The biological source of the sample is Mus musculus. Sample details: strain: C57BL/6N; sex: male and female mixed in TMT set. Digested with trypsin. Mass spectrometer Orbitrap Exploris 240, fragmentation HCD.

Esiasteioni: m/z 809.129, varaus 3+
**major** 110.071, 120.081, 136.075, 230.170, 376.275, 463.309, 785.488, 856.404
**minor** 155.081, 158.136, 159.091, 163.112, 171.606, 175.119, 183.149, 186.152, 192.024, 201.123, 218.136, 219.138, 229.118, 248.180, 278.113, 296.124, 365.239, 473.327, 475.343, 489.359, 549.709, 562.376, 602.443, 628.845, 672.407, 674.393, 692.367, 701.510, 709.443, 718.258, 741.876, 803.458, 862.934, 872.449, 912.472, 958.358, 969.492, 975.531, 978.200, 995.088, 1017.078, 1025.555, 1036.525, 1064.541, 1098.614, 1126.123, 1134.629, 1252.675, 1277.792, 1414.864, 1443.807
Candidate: (+229.16)-YSNFDILRDELEVILK(+229.16)
How sure: 99%
Monoisotopic mass: 2424.3670 Da
Matched intensity: 53%
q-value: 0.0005
Source protein: Neprilysin (Mme, Q61391)
Residues: 104-119
Neutral mass: 2424.365 Da
Order not fixed by the main ion series: S2-D5, R8-E10, L11-E12
Peak assignments:
m/z 376.275: y1+
m/z 489.359: y2+
m/z 602.443: y3+
m/z 701.510: y4+
m/z 672.407: y9++
m/z 785.488: y11++
m/z 1017.078: y15++
m/z 856.404: b5+
m/z 969.492: b6+
m/z 741.876: b10++
m/z 862.934: b12++
m/z 912.472: b13++
m/z 1025.555: b15++
m/z 365.239: a1+
m/z 803.458: precursor-NH3+++
m/z 201.123: DI-CO internal
m/z 229.118: DI internal
m/z 120.081: Imm-F
m/z 136.075: Imm-Y
m/z 230.170: cleaved tag